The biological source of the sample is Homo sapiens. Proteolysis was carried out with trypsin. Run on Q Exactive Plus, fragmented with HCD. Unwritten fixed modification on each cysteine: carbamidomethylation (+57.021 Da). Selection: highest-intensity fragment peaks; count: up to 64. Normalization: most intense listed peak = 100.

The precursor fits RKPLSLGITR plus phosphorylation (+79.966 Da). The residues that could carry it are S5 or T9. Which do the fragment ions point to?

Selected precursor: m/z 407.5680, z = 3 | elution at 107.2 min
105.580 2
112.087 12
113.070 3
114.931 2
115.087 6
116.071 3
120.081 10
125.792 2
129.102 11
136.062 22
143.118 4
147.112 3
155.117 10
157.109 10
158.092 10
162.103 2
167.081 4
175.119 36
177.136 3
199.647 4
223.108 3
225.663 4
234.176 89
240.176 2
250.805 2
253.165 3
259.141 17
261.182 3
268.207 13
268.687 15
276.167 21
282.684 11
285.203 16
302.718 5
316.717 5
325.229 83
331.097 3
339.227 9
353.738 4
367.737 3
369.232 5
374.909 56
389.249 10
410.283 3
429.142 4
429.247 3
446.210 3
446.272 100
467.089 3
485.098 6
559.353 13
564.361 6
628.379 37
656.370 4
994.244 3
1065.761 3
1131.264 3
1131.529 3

So it is S5: RKPLS(+79.97)LGITR. The evidence from y2 at 276.167, y4 at 446.272 and y5 at 559.353 fits S5 and not T9.

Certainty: 0.99
Peak annotations:
mz,ion
175.119,y1
276.167,y2
389.249,y3
446.272,y4
559.353,y5
285.203,b2
157.109,y1-H2O
158.092,y1-NH3
259.141,y2-NH3
429.247,y4-NH3
628.379,y6-H3PO4
564.361,b5-H3PO4
282.684,b5-H3PO4++
339.227,b6-H3PO4++
367.737,b7-H3PO4++
374.909,parent-H3PO4+++
112.087,immonium R-NH3